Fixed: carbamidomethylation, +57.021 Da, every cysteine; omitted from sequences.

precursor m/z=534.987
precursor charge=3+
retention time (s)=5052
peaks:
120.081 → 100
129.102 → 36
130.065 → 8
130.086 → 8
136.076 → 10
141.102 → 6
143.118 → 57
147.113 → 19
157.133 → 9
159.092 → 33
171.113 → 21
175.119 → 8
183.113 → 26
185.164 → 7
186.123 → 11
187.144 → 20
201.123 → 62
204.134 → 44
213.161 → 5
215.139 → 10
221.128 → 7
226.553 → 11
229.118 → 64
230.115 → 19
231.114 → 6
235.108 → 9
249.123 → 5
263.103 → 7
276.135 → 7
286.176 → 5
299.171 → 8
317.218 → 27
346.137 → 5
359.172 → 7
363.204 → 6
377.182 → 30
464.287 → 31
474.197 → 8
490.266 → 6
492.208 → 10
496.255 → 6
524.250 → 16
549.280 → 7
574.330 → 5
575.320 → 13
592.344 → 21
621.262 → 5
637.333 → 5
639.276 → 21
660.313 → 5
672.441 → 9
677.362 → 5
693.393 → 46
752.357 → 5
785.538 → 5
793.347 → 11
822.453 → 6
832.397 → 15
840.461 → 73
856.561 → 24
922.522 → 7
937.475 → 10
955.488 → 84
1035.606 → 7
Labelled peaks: y1+ +K 147.113 | y7+ 922.522 | y8+ +I 1035.606 | b2+ +GI 171.113 | y1-H2O+ 129.102 | y1-NH3+ 130.086 | a2+ 143.118 | immonium Y 136.076
Ranking:
1) GIGIQVILEKYELK	90%
Formula: C75H127N17O21; Theoretical neutral mass: 1601.9392 Da; Share of listed intensity explained: 14%; Bond coverage: 4 of 13; Protein match: Flagellar assembly factor FliW (fliW, H9U9M7); Location: 121-134; Observed mass: 1601.939 Da; Order taken from the database: G1-I2, G3-V6, L8-L13
Probably co-isolated: IDFTQFIGK (2+), giving y2+ 204.134 | b2+ 229.118 | y3+ 317.218 | y4+ 464.287 | y5+ 592.344 | y6+ 693.393 | b6+ 752.357 | y7+ 840.461 | y8+ 955.488

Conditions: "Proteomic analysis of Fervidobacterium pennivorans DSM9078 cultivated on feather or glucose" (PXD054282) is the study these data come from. Organism(s): Fervidobacterium pennivorans DSM 9078. Sample details: strain: DSM 9078; genome: CP003260. The protein sample was treated with trypsin for digestion. Tandem mass spectra were obtained on Orbitrap Exploris 480.